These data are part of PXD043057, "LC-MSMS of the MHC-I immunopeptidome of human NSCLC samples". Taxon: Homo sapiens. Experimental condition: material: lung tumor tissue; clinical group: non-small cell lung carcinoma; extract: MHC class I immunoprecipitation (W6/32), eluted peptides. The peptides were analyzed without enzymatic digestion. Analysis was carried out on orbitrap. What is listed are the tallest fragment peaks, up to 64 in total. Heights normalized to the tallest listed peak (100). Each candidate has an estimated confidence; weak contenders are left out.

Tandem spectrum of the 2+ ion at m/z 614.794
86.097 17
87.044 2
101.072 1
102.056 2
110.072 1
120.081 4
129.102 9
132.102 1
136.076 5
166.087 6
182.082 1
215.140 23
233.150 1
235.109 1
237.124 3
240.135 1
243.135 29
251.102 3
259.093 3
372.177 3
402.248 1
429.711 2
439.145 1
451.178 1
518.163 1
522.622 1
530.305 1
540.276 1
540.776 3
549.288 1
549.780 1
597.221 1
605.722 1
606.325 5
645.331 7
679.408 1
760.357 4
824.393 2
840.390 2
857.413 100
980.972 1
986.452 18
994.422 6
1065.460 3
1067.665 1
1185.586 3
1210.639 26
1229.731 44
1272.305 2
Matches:
1) LEEPDDQNRI: very strong
Mods: none
Formula: C50H81N15O21
Cleavages seen: 7 of 9
Protein match: Low affinity immunoglobulin gamma Fc region receptor II-b (FCGR2B, P31994)
Protein positions: 301-310
Organism: Homo sapiens
Neutral mass: 1227.573 Da
Residues whose order the peaks leave open: L1-E2, N8-R9
Peak labels:
132.102 y1 +I
402.248 y3 +NR
530.305 y4 +Q
645.331 y5 +D
760.357 y6 +D
857.413 y7 +P
986.452 y8 +E
243.135 b2 +LE
372.177 b3 +E
840.390 y7-NH3
215.140 a2
259.093 internal EE
86.097 imm. L/I
101.072 imm. Q
102.056 imm. E